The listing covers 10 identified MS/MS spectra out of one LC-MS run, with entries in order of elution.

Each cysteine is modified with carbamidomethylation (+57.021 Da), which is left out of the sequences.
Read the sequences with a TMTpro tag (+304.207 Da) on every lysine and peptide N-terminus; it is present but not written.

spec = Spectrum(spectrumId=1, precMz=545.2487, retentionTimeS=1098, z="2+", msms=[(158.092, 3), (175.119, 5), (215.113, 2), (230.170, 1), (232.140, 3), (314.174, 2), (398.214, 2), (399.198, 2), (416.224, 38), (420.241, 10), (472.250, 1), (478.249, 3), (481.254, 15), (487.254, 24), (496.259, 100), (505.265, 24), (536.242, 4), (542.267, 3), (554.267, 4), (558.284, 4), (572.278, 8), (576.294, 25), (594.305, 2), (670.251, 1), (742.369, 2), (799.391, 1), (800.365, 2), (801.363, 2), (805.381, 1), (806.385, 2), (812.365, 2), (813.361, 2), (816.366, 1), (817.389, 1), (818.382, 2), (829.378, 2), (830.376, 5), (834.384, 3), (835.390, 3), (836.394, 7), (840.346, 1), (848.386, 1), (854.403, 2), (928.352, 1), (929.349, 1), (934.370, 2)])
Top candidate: DSS(ph)PSGR, probability 95% or DS(ph)SPSGR, probability 5%
Modifications: phosphorylation on S3; Elemental formula: C34[13C]7H70N11[15N]2O19P
Matched peaks, taking the likeliest candidate:
| m/z | ion |
|---|---|
| 175.12 | y1 |
| 232.14 | y2 |
| 416.22 | y4 |
| 670.25 | y6 |
| 420.24 | b1 |
| 158.09 | y1-NH3 |
| 215.11 | y2-NH3 |
| 398.21 | y4-H2O |
| 399.20 | y4-NH3 |
| 572.28 | y6-H3PO4 |
| 576.29 | b3-H3PO4 |
| 840.35 | b5-H2O |
| 496.26 | precursor-H3PO4++ |
| 536.24 | precursor-H2O++ |

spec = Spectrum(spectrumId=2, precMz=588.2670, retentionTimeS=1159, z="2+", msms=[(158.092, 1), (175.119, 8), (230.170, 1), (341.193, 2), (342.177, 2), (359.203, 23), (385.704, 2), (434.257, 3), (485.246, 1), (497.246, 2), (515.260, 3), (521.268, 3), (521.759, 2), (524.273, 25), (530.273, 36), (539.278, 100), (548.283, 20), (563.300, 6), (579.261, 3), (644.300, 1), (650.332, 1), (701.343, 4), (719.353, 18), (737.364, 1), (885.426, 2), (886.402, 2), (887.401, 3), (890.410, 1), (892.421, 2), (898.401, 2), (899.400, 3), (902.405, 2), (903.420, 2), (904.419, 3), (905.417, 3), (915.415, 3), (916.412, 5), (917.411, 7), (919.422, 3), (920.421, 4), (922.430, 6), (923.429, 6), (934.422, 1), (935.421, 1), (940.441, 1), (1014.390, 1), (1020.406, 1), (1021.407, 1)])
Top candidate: EESS(ph)PSR, probability 98%
Modifications: phosphorylation on S4; Elemental formula: C38[13C]7H76N11[15N]2O21P; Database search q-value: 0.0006
Matched peaks:
| m/z | ion |
|---|---|
| 175.12 | y1 |
| 359.20 | y3 |
| 434.26 | b1 |
| 563.30 | b2 |
| 650.33 | b3 |
| 158.09 | y1-NH3 |
| 341.19 | y3-H2O |
| 342.18 | y3-NH3 |
| 515.26 | y5-H3PO4 |
| 644.30 | y6-H3PO4 |
| 719.35 | b4-H3PO4 |
| 539.28 | precursor-H3PO4++ |
| 579.26 | precursor-H2O++ |

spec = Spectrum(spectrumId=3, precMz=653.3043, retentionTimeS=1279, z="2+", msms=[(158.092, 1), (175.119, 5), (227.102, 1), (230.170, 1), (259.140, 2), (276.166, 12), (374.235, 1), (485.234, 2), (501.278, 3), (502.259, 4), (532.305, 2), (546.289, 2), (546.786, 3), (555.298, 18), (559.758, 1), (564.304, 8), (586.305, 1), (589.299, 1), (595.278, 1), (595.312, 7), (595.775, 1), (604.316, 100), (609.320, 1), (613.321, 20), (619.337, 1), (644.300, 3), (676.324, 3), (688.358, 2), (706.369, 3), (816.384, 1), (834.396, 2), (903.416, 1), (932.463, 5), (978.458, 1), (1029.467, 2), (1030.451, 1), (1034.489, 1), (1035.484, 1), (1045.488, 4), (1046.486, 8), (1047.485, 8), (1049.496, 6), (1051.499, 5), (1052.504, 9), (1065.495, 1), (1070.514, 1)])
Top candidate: S(ph)ASSSPETR, probability 95%
Modifications: phosphorylation on S1; Elemental formula: C43[13C]7H86N13[15N]2O23P; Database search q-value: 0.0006
Matched peaks:
| m/z | ion |
|---|---|
| 175.12 | y1 |
| 276.17 | y2 |
| 502.26 | y4 |
| 589.30 | y5 |
| 676.32 | y6 |
| 834.40 | y8 |
| 1030.45 | b7 |
| 158.09 | y1-NH3 |
| 259.14 | y2-NH3 |
| 485.23 | y4-NH3 |
| 816.38 | y8-H2O |
| 532.31 | b3-H3PO4 |
| 619.34 | b4-H3PO4 |
| 706.37 | b5-H3PO4 |
| 932.46 | b7-H3PO4 |
| 604.32 | precursor-H3PO4++ |
| 644.30 | precursor-H2O++ |
| 227.10 | int. PE |

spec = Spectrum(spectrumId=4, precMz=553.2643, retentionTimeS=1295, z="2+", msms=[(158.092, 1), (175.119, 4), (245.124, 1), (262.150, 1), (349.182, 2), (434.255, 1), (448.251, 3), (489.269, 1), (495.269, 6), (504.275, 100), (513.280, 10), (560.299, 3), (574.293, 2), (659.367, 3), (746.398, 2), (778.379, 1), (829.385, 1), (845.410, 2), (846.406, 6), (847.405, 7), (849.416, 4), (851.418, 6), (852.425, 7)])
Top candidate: EGS(ph)VSSR, probability 95%
Modifications: phosphorylation on S3; Elemental formula: C35[13C]7H74N11[15N]2O19P
Matched peaks:
| m/z | ion |
|---|---|
| 175.12 | y1 |
| 262.15 | y2 |
| 349.18 | y3 |
| 448.25 | y4 |
| 434.26 | b1 |
| 158.09 | y1-NH3 |
| 245.12 | y2-NH3 |
| 574.29 | y6-H3PO4 |
| 560.30 | b3-H3PO4 |
| 659.37 | b4-H3PO4 |
| 746.40 | b5-H3PO4 |
| 504.28 | precursor-H3PO4++ |

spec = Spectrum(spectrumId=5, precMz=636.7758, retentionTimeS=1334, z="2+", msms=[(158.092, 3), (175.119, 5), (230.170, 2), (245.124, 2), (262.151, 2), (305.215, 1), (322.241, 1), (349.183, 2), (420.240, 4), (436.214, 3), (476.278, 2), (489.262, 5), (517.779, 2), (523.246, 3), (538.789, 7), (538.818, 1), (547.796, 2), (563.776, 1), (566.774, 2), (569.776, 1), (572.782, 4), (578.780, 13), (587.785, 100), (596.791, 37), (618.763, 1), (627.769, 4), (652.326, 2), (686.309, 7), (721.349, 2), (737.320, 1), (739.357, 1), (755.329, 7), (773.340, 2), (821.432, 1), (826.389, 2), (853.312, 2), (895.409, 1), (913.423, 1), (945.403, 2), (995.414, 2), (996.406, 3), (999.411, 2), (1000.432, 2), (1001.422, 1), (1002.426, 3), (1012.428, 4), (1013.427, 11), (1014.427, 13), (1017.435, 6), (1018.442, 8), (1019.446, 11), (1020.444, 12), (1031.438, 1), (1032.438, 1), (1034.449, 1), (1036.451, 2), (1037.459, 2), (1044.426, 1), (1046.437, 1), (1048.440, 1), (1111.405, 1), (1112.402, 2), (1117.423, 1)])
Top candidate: DS(ph)YSSSSR, probability 99%
Modifications: phosphorylation on S2; Elemental formula: C42[13C]7H79N12[15N]2O23P; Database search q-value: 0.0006
Matched peaks:
| m/z | ion |
|---|---|
| 175.12 | y1 |
| 262.15 | y2 |
| 349.18 | y3 |
| 436.21 | y4 |
| 523.25 | y5 |
| 686.31 | y6 |
| 853.31 | y7 |
| 420.24 | b1 |
| 158.09 | y1-NH3 |
| 245.12 | y2-NH3 |
| 755.33 | y7-H3PO4 |
| 489.26 | b2-H3PO4 |
| 652.33 | b3-H3PO4 |
| 739.36 | b4-H3PO4 |
| 826.39 | b5-H3PO4 |
| 913.42 | b6-H3PO4 |
| 587.79 | precursor-H3PO4++ |
| 627.77 | precursor-H2O++ |
| 305.22 | intact tag |

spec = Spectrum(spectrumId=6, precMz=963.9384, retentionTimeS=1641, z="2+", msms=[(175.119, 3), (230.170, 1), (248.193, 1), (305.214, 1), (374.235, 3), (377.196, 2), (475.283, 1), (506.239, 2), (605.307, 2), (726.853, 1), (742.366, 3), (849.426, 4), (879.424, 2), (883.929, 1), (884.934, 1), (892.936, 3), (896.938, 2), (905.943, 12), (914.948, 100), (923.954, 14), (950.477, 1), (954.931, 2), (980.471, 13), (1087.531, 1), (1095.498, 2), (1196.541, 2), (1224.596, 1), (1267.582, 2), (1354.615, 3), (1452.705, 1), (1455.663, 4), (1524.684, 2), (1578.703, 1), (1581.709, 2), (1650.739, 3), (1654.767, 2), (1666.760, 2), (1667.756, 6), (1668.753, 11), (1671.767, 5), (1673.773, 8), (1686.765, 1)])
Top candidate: S(ph)TSATDTHHVEMAR, probability 98%
Modifications: phosphorylation on S1; Elemental formula: C69[13C]7H125N22[15N]2O30PS; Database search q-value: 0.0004
Matched peaks:
| m/z | ion |
|---|---|
| 175.12 | y1 |
| 377.20 | y3 |
| 506.24 | y4 |
| 605.31 | y5 |
| 742.37 | y6 |
| 879.42 | y7 |
| 980.47 | y8 |
| 1095.50 | y9 |
| 1196.54 | y10 |
| 1267.58 | y11 |
| 1354.62 | y12 |
| 1455.66 | y13 |
| 475.28 | b2-H3PO4 |
| 849.43 | b6-H3PO4 |
| 950.48 | b7-H3PO4 |
| 1087.53 | b8-H3PO4 |
| 1224.60 | b9-H3PO4 |
| 1452.71 | b11-H3PO4 |
| 726.85 | b11-H3PO4++ |
| 1654.77 | b13-H3PO4 |
| 914.95 | precursor-H3PO4++ |
| 954.93 | precursor-H2O++ |
| 305.21 | intact tag |

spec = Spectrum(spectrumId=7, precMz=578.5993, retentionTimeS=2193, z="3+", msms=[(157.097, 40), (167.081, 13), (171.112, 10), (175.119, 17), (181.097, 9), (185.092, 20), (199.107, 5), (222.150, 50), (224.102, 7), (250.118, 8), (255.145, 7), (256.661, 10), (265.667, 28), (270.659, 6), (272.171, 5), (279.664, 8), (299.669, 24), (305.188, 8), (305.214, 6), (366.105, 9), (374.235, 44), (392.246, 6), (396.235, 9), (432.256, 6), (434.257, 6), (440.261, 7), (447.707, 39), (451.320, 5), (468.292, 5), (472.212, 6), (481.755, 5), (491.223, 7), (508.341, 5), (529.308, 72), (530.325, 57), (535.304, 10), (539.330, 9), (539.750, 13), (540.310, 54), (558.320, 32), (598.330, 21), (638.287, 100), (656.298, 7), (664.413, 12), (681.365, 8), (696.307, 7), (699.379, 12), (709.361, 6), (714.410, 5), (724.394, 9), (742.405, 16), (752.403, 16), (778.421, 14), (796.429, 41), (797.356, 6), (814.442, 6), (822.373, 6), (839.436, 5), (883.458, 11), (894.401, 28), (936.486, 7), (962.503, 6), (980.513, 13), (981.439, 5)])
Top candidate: S(ph)PSPSPTS(ph)PGSLR, probability 95%
Modifications: phosphorylation on S1 and phosphorylation on S8; Elemental formula: C61[13C]7H115N17[15N]2O29P2; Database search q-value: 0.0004
Matched peaks:
| m/z | ion |
|---|---|
| 175.12 | y1 |
| 432.26 | y4 |
| 529.31 | y5 |
| 696.31 | y6 |
| 797.36 | y7 |
| 894.40 | y8 |
| 447.71 | y8++ |
| 981.44 | y9 |
| 491.22 | y9++ |
| 539.75 | y10++ |
| 472.21 | b1 |
| 656.30 | b3 |
| 598.33 | y6-H3PO4 |
| 299.67 | y6-H3PO4++ |
| 699.38 | y7-H3PO4 |
| 796.43 | y8-H3PO4 |
| 883.46 | y9-H3PO4 |
| 980.51 | y10-H3PO4 |
| 558.32 | b3-H3PO4 |
| 638.29 | b3-H2O |
| 742.41 | b5-H3PO4 |
| 822.37 | b5-H2O |
| 157.10 | int. PS-CO |
| 167.08 | int. PS-H2O |
| 171.11 | int. PT-CO |
| 181.10 | int. PT-H2O |
| 185.09 | int. PS |
| 199.11 | int. PT |
| 366.11 | int. PTS(ph) |
| 305.21 | intact tag |

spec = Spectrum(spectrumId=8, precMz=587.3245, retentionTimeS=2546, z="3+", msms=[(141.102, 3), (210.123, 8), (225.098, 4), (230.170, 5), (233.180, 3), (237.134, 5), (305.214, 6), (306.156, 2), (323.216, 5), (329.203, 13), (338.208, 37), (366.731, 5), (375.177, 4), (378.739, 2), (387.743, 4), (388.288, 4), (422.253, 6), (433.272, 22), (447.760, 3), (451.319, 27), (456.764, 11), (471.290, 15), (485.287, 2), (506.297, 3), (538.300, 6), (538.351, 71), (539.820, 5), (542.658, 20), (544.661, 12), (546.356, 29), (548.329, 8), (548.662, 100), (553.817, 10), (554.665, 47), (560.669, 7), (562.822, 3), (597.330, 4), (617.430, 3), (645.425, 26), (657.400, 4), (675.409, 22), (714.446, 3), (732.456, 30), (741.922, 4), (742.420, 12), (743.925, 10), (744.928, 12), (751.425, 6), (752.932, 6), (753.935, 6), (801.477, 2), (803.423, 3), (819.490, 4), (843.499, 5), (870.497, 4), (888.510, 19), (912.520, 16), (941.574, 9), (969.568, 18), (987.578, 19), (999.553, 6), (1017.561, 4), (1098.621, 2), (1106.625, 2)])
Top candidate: QLVSSS(ph)VHSK, probability 99%
Modifications: phosphorylation on S6; Elemental formula: C61[13C]14H129N16[15N]4O25P; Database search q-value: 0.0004
Matched peaks:
| m/z | ion |
|---|---|
| 451.32 | y1 |
| 538.35 | y2 |
| 675.41 | y3 |
| 338.21 | y3++ |
| 387.74 | y4++ |
| 433.27 | b1 |
| 546.36 | b2 |
| 645.43 | b3 |
| 732.46 | b4 |
| 819.49 | b5 |
| 657.40 | y3-H2O |
| 329.20 | y3-H2O++ |
| 378.74 | y4-H2O++ |
| 843.50 | y5-H3PO4 |
| 422.25 | y5-H3PO4++ |
| 1017.56 | y7-H3PO4 |
| 714.45 | b4-H2O |
| 801.48 | b5-H2O |
| 888.51 | b6-H3PO4 |
| 987.58 | b7-H3PO4 |
| 562.82 | b8-H3PO4++ |
| 617.43 | a3 |
| 554.67 | precursor-H3PO4+++ |
| 225.10 | int. HS |
| 237.13 | int. VH |
| 305.21 | intact tag |

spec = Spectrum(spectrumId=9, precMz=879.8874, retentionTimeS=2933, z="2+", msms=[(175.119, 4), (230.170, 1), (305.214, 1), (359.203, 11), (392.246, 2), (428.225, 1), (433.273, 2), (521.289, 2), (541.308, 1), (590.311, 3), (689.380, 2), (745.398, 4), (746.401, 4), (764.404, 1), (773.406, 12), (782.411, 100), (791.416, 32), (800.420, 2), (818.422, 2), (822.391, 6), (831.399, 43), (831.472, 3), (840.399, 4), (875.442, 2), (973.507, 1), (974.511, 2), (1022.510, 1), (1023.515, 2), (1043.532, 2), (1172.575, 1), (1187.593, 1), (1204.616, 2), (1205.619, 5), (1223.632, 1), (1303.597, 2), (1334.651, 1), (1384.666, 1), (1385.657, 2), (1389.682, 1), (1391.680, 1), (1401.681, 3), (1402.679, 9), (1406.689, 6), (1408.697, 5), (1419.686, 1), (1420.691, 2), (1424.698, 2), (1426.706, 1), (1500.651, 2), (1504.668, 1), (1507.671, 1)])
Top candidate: SES(ph)VEGFLS(ph)PSR, probability 90%
Modifications: phosphorylation on S3 and phosphorylation on S9; Elemental formula: C63[13C]7H114N16[15N]2O30P2; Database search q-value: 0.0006
Matched peaks:
| m/z | ion |
|---|---|
| 175.12 | y1 |
| 359.20 | y3 |
| 392.25 | b1 |
| 521.29 | b2 |
| 428.23 | y4-H3PO4 |
| 541.31 | y5-H3PO4 |
| 745.40 | y7-H3PO4 |
| 973.51 | y9-H3PO4 |
| 590.31 | b3-H3PO4 |
| 689.38 | b4-H3PO4 |
| 818.42 | b5-H3PO4 |
| 875.44 | b6-H3PO4 |
| 1022.51 | b7-H3PO4 |
| 305.21 | intact tag |

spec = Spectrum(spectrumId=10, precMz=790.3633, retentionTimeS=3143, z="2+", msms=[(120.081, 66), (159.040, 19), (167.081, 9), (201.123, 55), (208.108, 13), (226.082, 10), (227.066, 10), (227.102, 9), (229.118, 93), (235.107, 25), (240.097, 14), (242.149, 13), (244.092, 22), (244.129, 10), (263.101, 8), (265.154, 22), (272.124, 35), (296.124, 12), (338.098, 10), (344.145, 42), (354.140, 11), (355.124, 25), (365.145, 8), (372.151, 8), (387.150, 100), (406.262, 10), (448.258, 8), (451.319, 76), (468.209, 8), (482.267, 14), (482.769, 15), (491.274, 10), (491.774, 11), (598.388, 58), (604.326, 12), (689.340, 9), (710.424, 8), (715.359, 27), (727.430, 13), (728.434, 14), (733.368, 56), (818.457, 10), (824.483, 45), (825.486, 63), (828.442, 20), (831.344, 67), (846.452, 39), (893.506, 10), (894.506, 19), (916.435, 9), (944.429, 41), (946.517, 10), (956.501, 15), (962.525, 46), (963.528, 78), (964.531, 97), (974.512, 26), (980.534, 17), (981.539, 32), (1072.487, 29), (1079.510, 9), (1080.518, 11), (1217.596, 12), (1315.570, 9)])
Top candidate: TS(ph)EELQQDFV, probability 99%
Modifications: phosphorylation on S2; Elemental formula: C59[13C]7H104N13[15N]2O27P; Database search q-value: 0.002
Matched peaks:
| m/z | ion |
|---|---|
| 265.15 | y2 |
| 406.26 | b1 |
| 831.34 | b4 |
| 944.43 | b5 |
| 1072.49 | b6 |
| 1315.57 | b8 |
| 604.33 | b3-H3PO4 |
| 733.37 | b4-H3PO4 |
| 846.45 | b5-H3PO4 |
| 974.51 | b6-H3PO4 |
| 1217.60 | b8-H3PO4 |
| 916.44 | a5 |
| 372.15 | int. QQD |
| 120.08 | imm(F) |

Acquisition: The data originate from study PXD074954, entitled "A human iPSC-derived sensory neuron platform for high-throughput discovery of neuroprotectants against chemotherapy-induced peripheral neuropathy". The sample was prepared from Homo sapiens. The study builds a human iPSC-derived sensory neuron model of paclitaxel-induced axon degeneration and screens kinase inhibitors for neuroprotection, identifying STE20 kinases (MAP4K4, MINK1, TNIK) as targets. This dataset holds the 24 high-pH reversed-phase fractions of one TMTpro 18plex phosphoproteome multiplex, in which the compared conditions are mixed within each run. Experimental condition: run type: fraction series; extract: Fe-NTA phosphopeptide enrichment; fraction: 17. Digestion protease: trypsin. Spectra were acquired by HCD fragmentation; the instrument was Orbitrap Ascend.